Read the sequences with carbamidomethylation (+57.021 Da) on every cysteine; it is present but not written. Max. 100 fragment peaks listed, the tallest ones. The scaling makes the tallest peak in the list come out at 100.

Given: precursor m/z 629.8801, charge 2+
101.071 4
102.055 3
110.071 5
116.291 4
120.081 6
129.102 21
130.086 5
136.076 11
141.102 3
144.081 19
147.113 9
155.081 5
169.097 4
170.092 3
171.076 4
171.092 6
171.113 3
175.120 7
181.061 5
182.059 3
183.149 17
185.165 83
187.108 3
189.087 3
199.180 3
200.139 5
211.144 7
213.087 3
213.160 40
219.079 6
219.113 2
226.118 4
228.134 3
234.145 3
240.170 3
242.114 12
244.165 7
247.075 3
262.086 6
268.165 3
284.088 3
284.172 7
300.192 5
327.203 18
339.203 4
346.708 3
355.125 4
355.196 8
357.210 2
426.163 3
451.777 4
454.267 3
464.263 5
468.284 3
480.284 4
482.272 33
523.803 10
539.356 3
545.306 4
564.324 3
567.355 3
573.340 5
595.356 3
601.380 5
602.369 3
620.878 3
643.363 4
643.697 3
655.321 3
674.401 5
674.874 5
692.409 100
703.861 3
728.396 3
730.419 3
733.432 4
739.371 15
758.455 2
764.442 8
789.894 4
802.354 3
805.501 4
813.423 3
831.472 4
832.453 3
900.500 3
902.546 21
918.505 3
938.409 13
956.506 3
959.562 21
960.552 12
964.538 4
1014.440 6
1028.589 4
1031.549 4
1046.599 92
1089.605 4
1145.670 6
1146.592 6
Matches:
1. IVSGPIPLPTHK (0.99)
PTMs: none | Precursor mass error: +0.9 ppm | Cleavages seen: 10 of 11 | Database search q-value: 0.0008 | Termini: one end was not made by the enzyme
Fragment annotation: 147.113 y1 | 284.172 y2 | 482.272 y4 | 595.356 y5 | 692.409 y6 | 346.708 y6++ | 805.501 y7 | 902.546 y8 | 451.777 y8++ | 959.562 y9 | 480.284 y9++ | 1046.599 y10 | 523.803 y10++ | 1145.670 y11 | 573.340 y11++ | 213.160 b2 | 300.192 b3 | 357.210 b4 | 454.267 b5 | 567.355 b6 | 129.102 y1-H2O | 130.086 y1-NH3 | 464.263 y4-H2O | 674.401 y6-H2O | 1028.589 y10-H2O | 339.203 b4-H2O | 185.165 a2 | 539.356 a6 | 620.878 precursor-H2O++ | 155.081 GP internal | 169.097 VS-H2O internal | 183.149 PI-CO internal | 187.108 VS internal | 211.144 PI internal | 242.114 SGP internal | 268.165 GPI internal | 355.196 SGPI internal | 110.071 imm H

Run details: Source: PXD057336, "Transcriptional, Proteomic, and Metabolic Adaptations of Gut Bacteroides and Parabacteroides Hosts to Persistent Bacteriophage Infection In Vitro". Proteins were digested with trypsin. The spectra come from Orbitrap Exploris 480, and fragmentation was by HCD.